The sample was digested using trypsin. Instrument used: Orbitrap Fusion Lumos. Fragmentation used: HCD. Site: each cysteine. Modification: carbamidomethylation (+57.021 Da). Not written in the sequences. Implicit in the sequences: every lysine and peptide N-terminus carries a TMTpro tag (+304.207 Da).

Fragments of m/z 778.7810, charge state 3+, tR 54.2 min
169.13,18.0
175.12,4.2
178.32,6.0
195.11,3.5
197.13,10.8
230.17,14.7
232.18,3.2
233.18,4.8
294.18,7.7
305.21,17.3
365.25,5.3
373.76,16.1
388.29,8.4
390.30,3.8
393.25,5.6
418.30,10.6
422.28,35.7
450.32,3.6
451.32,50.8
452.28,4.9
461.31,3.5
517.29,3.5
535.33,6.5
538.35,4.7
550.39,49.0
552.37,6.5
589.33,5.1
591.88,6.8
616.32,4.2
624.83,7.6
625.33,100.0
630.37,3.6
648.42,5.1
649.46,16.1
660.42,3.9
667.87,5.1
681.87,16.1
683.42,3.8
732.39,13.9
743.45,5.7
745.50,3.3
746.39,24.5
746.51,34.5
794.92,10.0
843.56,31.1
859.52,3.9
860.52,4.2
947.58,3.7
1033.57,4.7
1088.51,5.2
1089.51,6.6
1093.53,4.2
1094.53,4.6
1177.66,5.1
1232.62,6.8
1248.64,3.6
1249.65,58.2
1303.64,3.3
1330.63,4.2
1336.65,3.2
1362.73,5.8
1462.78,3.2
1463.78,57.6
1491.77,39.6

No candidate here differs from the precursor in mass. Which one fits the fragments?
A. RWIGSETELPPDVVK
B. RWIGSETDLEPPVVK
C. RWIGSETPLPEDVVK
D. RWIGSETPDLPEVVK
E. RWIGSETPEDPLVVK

Final answer: B, RWIGSETDLEPPVVK. Tally of matched b and y ions: 6 for A, 17 for B, 6 for C, 6 for D and 6 for E.

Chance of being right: 99%
Ion assignments: 169.13 -> internal PV-28, 195.11 -> internal PP, 197.13 -> internal PV, 294.18 -> internal PPV, 305.21 -> intact tag, 373.76 -> y4^2, 393.25 -> internal PPVV, 422.28 -> y5^2, 451.32 -> y1, 461.31 -> b1, 517.29 -> b6^2, 550.39 -> y2, 616.32 -> b8-18^2, 625.33 -> b8^2, 630.37 -> b2-17, 649.46 -> y3, 681.87 -> b9^2, 743.45 -> b3-17, 746.39 -> b10^2, 746.51 -> y4, 794.92 -> b11^2, 843.56 -> y5, 1033.57 -> b6, 1232.62 -> b8-17, 1249.65 -> b8, 1362.73 -> b9, 1463.78 -> a10, 1491.77 -> b10